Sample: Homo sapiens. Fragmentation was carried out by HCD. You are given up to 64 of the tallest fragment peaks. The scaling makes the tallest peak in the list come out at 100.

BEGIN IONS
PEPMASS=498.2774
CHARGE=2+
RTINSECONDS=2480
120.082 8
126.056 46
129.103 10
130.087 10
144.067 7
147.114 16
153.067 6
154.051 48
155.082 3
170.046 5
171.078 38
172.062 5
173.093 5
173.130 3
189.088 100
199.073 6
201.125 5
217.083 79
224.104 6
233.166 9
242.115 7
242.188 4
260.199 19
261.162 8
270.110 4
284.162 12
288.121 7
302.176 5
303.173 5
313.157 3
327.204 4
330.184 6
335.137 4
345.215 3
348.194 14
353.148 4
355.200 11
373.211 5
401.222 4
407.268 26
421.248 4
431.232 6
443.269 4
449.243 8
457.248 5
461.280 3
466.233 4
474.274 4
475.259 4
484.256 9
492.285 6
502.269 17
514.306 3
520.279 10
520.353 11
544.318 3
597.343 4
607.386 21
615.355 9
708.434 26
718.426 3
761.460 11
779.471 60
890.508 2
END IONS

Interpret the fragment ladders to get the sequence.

Neutral precursor mass: 994.540 Da, from m/z 498.2774 at charge 2+.

y ions read from the C-terminal end; the starting point is water plus a proton (19.018):
y1 147.114: +128.096 = K
y2 260.199: +113.085 = L/I
y3 407.268: +147.069 = F
y4 520.353: +113.085 = L/I
y5 607.386: +87.033 = S
y6 708.434: +101.048 = T
y7 779.471: +71.037 = A
The whole peptide (MH+) lies 216.08 above the last y ion, matching possibly D + T, or E + S (order not shown)

b series, N-terminal residue first, counted from a proton (1.007):
b2 217.083: +216.076 = possibly D + T, or E + S (order not shown)
b3 288.121: +71.038 = A

From these steps alone: (216.076 Da)ATSLFLK. Any L could be I.

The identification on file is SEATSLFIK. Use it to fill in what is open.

216.076 Da is SE, whose residues add up to 216.075.
The whole peptide comes to 994.534 Da, against 994.540 measured.

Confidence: high
Assignments: 147.11: y1+, 260.20: y2+, 407.27: y3+, 520.35: y4+, 607.39: y5+, 708.43: y6+, 779.47: y7+, 217.08: b2+, 288.12: b3+, 129.10: y1-H2O+, 130.09: y1-NH3+, 242.19: y2-H2O+, 761.46: y7-H2O+, 890.51: y8-H2O+, 199.07: b2-H2O+, 270.11: b3-H2O+, 189.09: a2+, 155.08: internal-AT-H2O, 173.09: internal-AT, 173.13: internal-SL-CO, 201.13: internal-SL, 233.17: internal-LF-CO, 261.16: internal-LF, 284.16: internal-TSL-H2O, 302.18: internal-TSL, 330.18: internal-SLF-H2O, 348.19: internal-SLF, 373.21: internal-ATSL, 449.24: internal-TSLF, 461.28: internal-SLFI, 120.08: imm F